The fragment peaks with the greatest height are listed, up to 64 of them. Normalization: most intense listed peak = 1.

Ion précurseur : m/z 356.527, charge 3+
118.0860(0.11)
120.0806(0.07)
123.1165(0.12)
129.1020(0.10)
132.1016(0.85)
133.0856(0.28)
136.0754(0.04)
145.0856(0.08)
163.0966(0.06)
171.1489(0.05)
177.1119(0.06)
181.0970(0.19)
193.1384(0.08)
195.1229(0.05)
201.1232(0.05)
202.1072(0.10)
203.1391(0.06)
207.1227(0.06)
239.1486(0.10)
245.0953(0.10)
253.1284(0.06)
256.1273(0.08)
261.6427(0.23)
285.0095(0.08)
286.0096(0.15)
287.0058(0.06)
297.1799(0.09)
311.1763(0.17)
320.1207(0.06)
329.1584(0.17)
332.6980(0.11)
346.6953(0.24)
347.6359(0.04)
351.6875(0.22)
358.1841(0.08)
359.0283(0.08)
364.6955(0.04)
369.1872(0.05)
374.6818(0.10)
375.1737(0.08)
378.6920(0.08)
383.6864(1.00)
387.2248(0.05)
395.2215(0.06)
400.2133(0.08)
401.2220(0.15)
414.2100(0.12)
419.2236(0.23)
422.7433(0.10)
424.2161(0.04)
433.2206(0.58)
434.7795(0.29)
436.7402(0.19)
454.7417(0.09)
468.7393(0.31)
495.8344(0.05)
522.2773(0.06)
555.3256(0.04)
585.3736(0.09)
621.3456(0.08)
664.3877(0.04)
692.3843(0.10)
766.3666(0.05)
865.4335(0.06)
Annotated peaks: y1 (132.1016); b2-CH4SO (181.0970); y2 (203.1391); b2 (245.0953); b6-H2O^2 (374.6818); b6-NH3^2 (375.1737); b6^2 (383.6864); b7-H2O^2 (424.2161); b7^2 (433.2206); b8^2 (468.7393); int(HLRD) (522.2773); y5-H2O (555.3256); b6 (766.3666); b7 (865.4335)
Best hit: M[Oxidation]PHLRDVAL
Assignment confidence: 95%
Calculated mass: 1066.5594 Da; Bonds covered: 4 of 8; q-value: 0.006; Taxon: Homo sapiens

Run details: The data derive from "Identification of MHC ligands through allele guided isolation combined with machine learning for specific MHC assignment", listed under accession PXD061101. Species of origin: Homo sapiens. W6/32 immunoprecipitation of MHC class I from CHAPS lysates, TFA elution, split onto C18 Sep-Pak with 5/20/35/50% ACN or sequential elution, C18 desalting; nanoLC (EASY-nLC 1200, C18-AQ, 44 min) on Orbitrap Exploris 480 / Q Exactive, DDA. Sample details: strain: LP-1; material: cell line MHC class I immunopeptides; extract: sequential acetonitrile elution (mix). Digestion enzyme: none used. The technique used to fragment the peptides was HCD.